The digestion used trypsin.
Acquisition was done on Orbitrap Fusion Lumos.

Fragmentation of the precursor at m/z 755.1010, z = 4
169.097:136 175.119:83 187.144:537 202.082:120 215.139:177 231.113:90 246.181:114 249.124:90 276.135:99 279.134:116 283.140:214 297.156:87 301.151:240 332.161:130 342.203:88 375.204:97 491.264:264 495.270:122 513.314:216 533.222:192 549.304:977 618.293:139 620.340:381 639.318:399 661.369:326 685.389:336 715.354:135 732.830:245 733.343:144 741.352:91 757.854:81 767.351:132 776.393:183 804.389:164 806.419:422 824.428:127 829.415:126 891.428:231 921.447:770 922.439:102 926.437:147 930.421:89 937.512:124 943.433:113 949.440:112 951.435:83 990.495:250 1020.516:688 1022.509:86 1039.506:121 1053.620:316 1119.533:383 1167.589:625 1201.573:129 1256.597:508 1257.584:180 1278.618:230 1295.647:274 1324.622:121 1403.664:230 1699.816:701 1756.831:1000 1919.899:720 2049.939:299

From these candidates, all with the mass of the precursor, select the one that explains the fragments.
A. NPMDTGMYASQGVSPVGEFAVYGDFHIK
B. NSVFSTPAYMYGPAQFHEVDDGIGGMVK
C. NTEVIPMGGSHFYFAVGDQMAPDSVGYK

B, namely NSVFSTPAYMYGPAQFHEVDDGIGGMVK.

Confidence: very strong, 99%
Peak labels:
  202.082 b2
  246.181 y2
  283.140 b3-18
  297.156 PAQ internal
  301.151 b3
  332.161 PAY internal
  491.264 y5
  618.293 b6-18
  661.369 y7
  733.343 b7
  757.854 y14-17^2
  776.393 y8
  804.389 b8
  891.428 y9
  949.440 b9-18
  951.435 y18-18^2
  990.495 y10
  1119.533 y11
  1256.597 y12
  1403.664 y13
  1699.816 y16
  1756.831 y17
  1919.899 y18